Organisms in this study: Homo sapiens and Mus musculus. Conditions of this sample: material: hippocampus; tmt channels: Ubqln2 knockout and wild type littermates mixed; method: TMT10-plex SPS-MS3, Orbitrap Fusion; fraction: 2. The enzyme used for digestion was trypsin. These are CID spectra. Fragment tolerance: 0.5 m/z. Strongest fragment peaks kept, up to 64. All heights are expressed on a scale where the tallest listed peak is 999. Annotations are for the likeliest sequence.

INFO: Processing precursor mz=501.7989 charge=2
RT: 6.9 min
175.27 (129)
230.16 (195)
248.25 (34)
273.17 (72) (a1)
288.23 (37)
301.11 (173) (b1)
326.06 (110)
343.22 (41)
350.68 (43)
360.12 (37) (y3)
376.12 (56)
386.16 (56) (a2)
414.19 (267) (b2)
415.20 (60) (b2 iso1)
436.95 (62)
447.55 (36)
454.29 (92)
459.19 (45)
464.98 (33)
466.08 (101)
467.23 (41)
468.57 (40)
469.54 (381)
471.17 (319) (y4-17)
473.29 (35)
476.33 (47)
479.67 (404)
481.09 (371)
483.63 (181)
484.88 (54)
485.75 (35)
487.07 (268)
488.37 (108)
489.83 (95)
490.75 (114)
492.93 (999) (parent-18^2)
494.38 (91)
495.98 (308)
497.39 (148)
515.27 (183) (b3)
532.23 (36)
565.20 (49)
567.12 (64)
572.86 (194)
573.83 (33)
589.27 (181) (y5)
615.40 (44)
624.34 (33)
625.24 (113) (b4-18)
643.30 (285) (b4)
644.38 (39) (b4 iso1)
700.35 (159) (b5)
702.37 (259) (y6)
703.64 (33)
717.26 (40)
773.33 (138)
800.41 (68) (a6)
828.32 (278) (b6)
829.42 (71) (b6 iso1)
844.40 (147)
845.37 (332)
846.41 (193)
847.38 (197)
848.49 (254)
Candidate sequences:
1. [+229.1629]-AITQGQR - firm, 98%
PTMs: a TMT 6/10/11-plex tag on the N-terminus | Chemical formula: C39[13C]4H76N13[15N]O13 | Mass error: +1.2 ppm | Matched intensity: 40% | Bonds covered: 6 of 6 | Observed mass: 1001.583 Da